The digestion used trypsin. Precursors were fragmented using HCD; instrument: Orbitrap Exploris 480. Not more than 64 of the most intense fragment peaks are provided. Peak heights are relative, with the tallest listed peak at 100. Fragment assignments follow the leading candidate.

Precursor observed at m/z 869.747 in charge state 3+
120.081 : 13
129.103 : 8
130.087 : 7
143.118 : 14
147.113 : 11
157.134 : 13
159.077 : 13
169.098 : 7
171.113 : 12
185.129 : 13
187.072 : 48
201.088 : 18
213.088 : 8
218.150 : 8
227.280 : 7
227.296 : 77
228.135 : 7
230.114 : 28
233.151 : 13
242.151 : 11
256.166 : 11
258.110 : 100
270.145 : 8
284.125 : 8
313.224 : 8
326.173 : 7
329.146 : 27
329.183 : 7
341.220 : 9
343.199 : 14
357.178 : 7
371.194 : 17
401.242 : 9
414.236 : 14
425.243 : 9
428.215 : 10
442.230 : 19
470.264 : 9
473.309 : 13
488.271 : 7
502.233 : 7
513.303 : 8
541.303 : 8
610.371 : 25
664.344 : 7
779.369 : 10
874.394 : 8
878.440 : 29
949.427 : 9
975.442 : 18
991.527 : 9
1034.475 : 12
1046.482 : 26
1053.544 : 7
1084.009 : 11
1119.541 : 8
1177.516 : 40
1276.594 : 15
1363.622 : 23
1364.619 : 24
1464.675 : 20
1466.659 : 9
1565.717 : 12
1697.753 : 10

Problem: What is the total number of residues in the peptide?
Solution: 26 residues.

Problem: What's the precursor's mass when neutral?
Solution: Neutral mass: 2606.219 Da; formula: (m/z − 1.00728) × 3.

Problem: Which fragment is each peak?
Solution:
147.113 → y1 +K
218.150 → y2 +A
473.309 → y5 +GVV
610.371 → y6 +H
874.394 → y8 +C(+45.99)D
975.442 → y9 +T
1046.482 → y10 +A
1177.516 → y11 +M
1276.594 → y12 +V
1363.622 → y13 +S
1464.675 → y14 +T
1565.717 → y15 +T
187.072 → b2 +GE
258.110 → b3 +A
371.194 → b4 +I
442.230 → b5 +A
541.303 → b6 +V
129.103 → y1-H2O
130.087 → y1-NH3
159.077 → a2
230.114 → a3
343.199 → a4
414.236 → a5
513.303 → a6
143.118 → internal AV-CO
157.134 → internal AI-CO
171.113 → internal AV
185.129 → internal AI
201.088 → internal EA
228.135 → internal AVG
242.151 → internal GIA
256.166 → internal AIA
341.220 → internal IAVG
1364.619 → y13 M+1

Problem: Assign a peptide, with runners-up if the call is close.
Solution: GEAIAVGIAEMTTSVMATC(+45.99)DHGVVAK
Conf.: 99%

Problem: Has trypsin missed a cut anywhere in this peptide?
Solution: Missed cleavages: none.

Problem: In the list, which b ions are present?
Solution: b2, b3, b4, b5 and b6.